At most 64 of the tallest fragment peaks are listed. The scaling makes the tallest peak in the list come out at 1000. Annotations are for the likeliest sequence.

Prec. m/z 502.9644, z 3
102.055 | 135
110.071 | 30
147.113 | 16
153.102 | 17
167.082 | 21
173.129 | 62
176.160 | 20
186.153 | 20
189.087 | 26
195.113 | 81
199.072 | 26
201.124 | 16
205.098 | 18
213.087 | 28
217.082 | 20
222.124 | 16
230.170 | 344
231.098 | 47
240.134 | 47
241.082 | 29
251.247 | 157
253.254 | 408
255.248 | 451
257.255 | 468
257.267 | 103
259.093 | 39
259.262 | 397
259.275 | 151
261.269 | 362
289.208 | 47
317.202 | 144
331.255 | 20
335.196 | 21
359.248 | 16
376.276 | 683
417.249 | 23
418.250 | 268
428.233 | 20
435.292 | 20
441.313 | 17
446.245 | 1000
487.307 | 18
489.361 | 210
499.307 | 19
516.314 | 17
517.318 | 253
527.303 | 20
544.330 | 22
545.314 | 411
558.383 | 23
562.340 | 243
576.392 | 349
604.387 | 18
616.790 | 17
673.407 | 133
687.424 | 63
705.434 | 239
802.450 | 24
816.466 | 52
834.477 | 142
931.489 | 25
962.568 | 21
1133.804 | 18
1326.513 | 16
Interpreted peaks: 376.28 = y1 | 489.36 = y2 | 576.39 = y3 | 705.43 = y4 | 834.48 = y5 | 217.08 = b2 | 673.41 = b4 | 802.45 = b5 | 931.49 = b6 | 359.25 = y1-NH3 | 558.38 = y3-H2O | 687.42 = y4-H2O | 816.47 = y5-H2O | 199.07 = b2-H2O | 189.09 = a2 | 102.06 = Imm-E | 230.17 = tag ion
Assignment: SEVK[+229.1629]EESIK[+229.1629], firm
Precursor mass error: +0.5 ppm | Matched intensity: 31% | Precursor neutral mass: 1505.871 Da | Order not shown by the fragments: S1-E2, V3-K4

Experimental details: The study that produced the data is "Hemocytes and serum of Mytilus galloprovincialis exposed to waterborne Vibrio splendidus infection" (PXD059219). Sample source (organism): Mytilus galloprovincialis. enzyme=trypsin. The experiment used LTQ Orbitrap Elite as its mass spectrometer.